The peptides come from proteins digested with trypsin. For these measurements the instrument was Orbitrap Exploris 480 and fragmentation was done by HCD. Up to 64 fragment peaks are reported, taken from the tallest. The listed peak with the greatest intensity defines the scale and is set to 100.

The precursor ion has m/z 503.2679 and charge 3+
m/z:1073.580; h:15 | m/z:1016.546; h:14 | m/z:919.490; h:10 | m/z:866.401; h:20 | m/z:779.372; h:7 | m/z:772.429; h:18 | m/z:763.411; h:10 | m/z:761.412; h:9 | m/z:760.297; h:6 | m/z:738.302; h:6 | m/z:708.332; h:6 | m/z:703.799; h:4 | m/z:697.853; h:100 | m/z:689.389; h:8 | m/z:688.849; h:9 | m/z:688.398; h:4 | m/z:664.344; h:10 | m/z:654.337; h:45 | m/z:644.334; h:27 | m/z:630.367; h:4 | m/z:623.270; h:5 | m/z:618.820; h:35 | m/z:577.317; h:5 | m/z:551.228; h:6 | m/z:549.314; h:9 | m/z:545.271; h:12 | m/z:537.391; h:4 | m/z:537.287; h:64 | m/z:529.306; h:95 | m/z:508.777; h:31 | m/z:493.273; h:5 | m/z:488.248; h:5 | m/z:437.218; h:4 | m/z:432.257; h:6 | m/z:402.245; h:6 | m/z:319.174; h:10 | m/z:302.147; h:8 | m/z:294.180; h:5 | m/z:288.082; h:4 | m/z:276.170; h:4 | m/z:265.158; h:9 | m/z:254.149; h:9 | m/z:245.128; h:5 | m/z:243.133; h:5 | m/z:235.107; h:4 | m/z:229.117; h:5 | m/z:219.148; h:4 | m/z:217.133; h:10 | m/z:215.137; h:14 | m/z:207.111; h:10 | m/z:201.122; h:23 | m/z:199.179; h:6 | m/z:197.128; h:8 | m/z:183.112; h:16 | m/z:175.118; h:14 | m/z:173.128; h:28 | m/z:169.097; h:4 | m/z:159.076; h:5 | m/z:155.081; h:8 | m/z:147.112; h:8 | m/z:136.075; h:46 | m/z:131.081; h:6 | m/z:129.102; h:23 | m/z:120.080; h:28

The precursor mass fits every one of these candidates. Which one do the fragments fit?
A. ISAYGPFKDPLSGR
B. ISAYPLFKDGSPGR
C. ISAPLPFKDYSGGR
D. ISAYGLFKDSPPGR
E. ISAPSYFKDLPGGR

A fits best. Totals of matched b and y ions: 15 for A, 7 for B, 5 for C, 9 for D and 5 for E.

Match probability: 99%
Matched peaks:
immonium F: 120.08
int(SA-28): 131.08
immonium Y: 136.08
int(GP): 155.08
int(SA): 159.08
a2: 173.13
y1: 175.12
b2-18: 183.11
b2: 201.12
int(AY-28): 207.11
int(PF-28): 217.13
int(AY): 235.11
int(PF): 245.13
b3-18: 254.15
y5^2+: 265.16
int(FK): 276.17
y3-17: 302.15
y3: 319.17
y4: 432.26
int(PFKD): 488.25
y9^2+: 508.78
y5: 529.31
y10^2+: 537.29
y11^2+: 618.82
y6: 644.33
y12^2+: 654.34
y13-18^2+: 688.85
y13^2+: 697.85
y7: 772.43
y8: 919.49
y9: 1016.55